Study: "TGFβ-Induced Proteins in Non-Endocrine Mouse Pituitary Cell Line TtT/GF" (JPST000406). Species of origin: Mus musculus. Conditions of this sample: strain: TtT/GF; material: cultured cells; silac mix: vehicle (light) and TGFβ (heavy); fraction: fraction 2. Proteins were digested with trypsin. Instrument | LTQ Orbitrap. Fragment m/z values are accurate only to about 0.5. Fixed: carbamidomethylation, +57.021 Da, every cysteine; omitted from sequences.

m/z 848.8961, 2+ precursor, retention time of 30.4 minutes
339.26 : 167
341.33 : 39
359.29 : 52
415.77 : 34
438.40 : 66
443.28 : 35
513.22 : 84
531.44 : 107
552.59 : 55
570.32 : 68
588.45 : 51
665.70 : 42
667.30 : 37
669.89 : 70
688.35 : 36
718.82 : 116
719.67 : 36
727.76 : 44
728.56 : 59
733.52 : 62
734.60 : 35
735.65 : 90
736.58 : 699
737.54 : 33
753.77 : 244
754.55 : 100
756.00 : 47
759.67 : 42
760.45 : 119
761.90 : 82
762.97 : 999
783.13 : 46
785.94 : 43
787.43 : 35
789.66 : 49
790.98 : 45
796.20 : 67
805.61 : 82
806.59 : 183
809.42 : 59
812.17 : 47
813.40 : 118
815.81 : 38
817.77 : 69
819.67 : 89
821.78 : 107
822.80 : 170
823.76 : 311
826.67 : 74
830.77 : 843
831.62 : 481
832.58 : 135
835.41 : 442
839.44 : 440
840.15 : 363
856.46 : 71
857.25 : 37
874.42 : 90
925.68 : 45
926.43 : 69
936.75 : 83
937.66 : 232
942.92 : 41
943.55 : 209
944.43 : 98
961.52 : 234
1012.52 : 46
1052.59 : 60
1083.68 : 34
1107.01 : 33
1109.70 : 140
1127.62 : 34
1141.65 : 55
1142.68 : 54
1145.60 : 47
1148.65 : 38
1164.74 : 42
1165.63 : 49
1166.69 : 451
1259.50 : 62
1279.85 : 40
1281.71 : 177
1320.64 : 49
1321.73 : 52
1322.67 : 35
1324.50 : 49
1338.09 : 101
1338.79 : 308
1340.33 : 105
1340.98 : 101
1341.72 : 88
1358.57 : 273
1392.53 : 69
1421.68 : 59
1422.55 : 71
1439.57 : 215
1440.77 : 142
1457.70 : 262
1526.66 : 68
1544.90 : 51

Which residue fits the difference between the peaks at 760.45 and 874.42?
The interval measures 113.97 and matches asparagine (N), residue mass 114.04.

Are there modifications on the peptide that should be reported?
Yes, the peptide has a heavy SILAC label on K17.

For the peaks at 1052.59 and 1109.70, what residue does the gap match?
They sit 57.11 apart, and that matches glycine (G) (residue mass 57.02).

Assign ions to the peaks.
y3 at 339.26, y4 at 438.40, y5 at 552.59, y7 at 736.58, y8 at 823.76, y9 at 937.66, y10 at 1052.59, y11 at 1109.70, y12 at 1166.69, y13 at 1281.71, y14 at 1338.79, y15 2+ at 762.97, b3 at 359.29, b5 at 531.44, b6 at 588.45, b8 at 760.45, b9 at 874.42, b10 at 961.52, b12 at 1145.60, b13 at 1259.50, b14 at 1358.57, b15 at 1457.70, b16 at 1544.90, y8-H2O at 805.61, y8-NH3 at 806.59, y12-H2O at 1148.65, y14-NH3 at 1321.73, b3-H2O at 341.33, b5-H2O at 513.22, b6-H2O at 570.32, b9-H2O at 856.46, b10-H2O at 943.55, b12-H2O at 1127.62, b14-NH3 at 1341.72, precursor-H2O 2+ at 839.44, y7 13C at 737.54, y14-NH3 13C at 1322.67

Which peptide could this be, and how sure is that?
ATWGDGGDNSPSNVVSK(+6)
ID confidence: very strong
Runners-up: -

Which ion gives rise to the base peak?
That peak, m/z 762.97, is y15 2+: the last 15 residues (WGDGGDNSPSNVVSK), charge 2+.

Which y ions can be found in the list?
y3, y4, y5, y7, y8, y9, y10, y11, y12, y13, y14 and y15.

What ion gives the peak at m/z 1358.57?
The signal at m/z 1358.57 is annotated b14: the first 14 residues (ATWGDGGDNSPSNV), charge 1+.

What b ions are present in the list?
b3, b5, b6, b8, b9, b10, b12, b13, b14, b15 and b16.